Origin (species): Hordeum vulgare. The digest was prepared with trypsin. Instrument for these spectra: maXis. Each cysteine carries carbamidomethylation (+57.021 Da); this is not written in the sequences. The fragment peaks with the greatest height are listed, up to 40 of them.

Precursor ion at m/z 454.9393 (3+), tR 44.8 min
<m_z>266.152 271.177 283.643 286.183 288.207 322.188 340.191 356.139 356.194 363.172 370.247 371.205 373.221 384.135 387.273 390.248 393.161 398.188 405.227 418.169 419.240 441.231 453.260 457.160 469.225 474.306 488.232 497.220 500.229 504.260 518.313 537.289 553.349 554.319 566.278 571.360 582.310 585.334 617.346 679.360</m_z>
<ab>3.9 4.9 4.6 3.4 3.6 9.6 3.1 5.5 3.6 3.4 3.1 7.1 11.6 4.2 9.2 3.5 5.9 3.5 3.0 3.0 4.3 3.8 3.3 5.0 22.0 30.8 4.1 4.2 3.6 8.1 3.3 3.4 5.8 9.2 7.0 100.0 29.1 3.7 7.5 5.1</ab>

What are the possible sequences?
IAHM[Oxidation]LPLPSVLR
Match probability: 99%

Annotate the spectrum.
  288.207 y2 +LR
  387.273 y3 +V
  474.306 y4 +S
  571.360 y5 +P
  286.183 y5(2+)
  322.188 b3 +IAH
  469.225 b4 +M[Oxidation]
  582.310 b5 +L
  679.360 b6 +P
  271.177 y2-17
  370.247 y3-17
  553.349 y5-18
  405.227 b4-64
  518.313 b5-64
  441.231 a4
  356.139 int AHM[Oxidation]
  398.188 int HM[Oxidation]L

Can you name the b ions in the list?
b3, b4, b5 and b6.